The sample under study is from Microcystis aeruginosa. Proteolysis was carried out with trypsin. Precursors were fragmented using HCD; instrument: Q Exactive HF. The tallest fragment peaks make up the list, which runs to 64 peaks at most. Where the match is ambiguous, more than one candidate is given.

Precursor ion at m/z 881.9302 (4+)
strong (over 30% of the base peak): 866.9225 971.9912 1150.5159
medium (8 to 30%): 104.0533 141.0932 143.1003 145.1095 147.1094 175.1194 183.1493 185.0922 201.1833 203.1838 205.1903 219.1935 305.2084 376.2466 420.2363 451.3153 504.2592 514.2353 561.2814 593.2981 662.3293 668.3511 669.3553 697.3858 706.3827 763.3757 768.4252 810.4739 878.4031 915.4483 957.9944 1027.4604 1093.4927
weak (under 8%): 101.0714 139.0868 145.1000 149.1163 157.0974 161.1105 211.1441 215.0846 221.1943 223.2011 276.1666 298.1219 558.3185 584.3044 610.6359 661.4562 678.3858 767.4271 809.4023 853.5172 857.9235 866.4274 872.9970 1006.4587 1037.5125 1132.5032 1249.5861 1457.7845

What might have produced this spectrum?
(+304.21)-AC(+57.02)GLPGVRPGTSC(+57.02)DPIMTTVGSQDTTGPMTR (prob. 90%)

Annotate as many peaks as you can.
ion	m/z
y1	175.1194
y2	276.1666
y4	504.2592
y5	561.2814
y6	662.3293
y7	763.3757
y8	878.4031
y9	1006.4587
y10	1093.4927
y11	1150.5159
y12	1249.5861
b1	376.2466
b3	593.2981
b4	706.3827
b8++	558.3185
b12	1457.7845
b13++	809.4023
b14++	866.9225
b15++	915.4483
b16++	971.9912
b17++	1037.5125
y11-H2O	1132.5032
b14-H2O++	857.9235
a4	678.3858
internal GV	157.0974
internal LP-CO	183.1493
internal LP	211.1441
imm Q	101.0714
imm M	104.0533

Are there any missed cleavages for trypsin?
There are none.

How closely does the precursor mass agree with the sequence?
The m/z calculates to 881.9281, so the error is +2.3 ppm.

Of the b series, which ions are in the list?
b1, b3, b4, b8, b12, b13, b14, b15, b16 and b17.